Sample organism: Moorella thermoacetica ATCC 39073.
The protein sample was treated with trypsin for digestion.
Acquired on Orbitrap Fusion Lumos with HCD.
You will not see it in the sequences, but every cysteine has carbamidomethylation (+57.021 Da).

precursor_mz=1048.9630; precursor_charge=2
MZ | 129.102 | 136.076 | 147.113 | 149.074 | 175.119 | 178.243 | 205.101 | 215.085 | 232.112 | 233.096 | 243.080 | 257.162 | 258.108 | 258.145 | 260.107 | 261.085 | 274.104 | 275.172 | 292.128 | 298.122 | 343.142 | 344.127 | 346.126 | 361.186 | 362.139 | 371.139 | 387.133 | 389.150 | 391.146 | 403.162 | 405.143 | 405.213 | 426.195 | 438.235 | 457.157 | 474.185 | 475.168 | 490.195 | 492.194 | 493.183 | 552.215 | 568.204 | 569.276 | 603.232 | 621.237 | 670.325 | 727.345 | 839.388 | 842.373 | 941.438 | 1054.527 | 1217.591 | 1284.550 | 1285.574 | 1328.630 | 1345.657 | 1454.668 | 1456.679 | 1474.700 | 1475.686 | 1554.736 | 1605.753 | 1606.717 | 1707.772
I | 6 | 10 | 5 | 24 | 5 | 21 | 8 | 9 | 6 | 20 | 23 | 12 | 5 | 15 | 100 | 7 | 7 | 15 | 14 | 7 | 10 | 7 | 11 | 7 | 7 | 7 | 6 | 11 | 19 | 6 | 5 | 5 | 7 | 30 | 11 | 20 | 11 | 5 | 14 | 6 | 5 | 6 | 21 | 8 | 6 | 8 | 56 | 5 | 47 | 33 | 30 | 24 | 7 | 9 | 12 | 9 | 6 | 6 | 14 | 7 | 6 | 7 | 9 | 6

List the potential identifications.
MQMTMEQYLVDGTMYQK, 99%

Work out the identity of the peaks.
{"y1-H2O": 129.10, "immonium Y": 136.08, "y1": 147.11, "internal MT-CO": 205.10, "internal MT-H2O": 215.09, "a2": 232.11, "internal MT": 233.10, "b2-NH3": 243.08, "y2-H2O": 257.16, "internal EQ": 258.11, "y2-NH3": 258.15, "b2": 260.11, "internal DGT": 274.10, "y2": 275.17, "internal QY": 292.13, "internal TME-H2O": 344.13, "internal TME": 362.14, "internal MEQ-H2O": 371.14, "internal MEQ": 389.15, "b3": 391.15, "internal DGTM": 405.14, "internal QYL": 405.21, "y3": 438.24, "b4-H2O": 474.19, "b4-NH3": 475.17, "internal TMEQ": 490.20, "b4": 492.19, "internal MTME": 493.18, "internal MEQY": 552.22, "y4": 569.28, "y5": 670.33, "y6": 727.35, "y7": 842.37, "y8": 941.44, "y9": 1054.53, "y10": 1217.59, "y11-NH3": 1328.63, "y11": 1345.66, "y12-H2O": 1456.68, "y12": 1474.70}

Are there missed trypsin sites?
The peptide contains none.

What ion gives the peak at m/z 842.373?
Ion y7 is the peak at m/z 842.373: the last 7 residues (DGTMYQK), charge 1+.